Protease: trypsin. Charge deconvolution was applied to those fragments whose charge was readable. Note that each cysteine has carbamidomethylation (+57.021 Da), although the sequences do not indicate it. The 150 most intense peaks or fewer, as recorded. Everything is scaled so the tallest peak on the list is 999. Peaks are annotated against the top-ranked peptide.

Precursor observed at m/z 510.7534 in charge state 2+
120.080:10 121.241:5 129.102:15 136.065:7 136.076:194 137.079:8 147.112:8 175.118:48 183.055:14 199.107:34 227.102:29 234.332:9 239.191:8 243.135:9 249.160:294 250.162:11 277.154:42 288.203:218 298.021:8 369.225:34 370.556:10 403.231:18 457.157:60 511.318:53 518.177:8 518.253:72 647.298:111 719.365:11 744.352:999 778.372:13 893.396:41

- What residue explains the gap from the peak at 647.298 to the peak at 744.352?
  The match is proline (P): gap 97.054, residue mass 97.053.

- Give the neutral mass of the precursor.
  A neutral mass of 1019.492 Da follows from (m/z − 1.00728) × 2.

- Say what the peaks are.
  imm. Y = 136.076, imm. Y iso1 = 137.079, y1 = 175.118, internal PE-CO = 199.107, internal PE = 227.102, a2 = 249.160, a2 iso1 = 250.162, b2 = 277.154, y2 = 288.203, y3 = 403.231, internal PEDD = 457.157, y4 = 518.253, y5 = 647.298, y6 = 744.352

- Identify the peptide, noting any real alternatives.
  #1 YLPEDDLR [99%]

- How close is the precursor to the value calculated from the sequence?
  m/z (calc) = 510.7535; error = -0.1 ppm.

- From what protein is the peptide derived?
  Serine/threonine-protein phosphatase (LOC118262339, A0A2H1X0P5, Spodoptera frugiperda), residues 16 to 23 (other genes whose proteins hold it: 1).

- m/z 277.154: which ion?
  m/z 277.154 represents b2, namely the first 2 residues (YL), charge 1+.

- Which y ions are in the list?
  y1, y2, y3, y4, y5 and y6.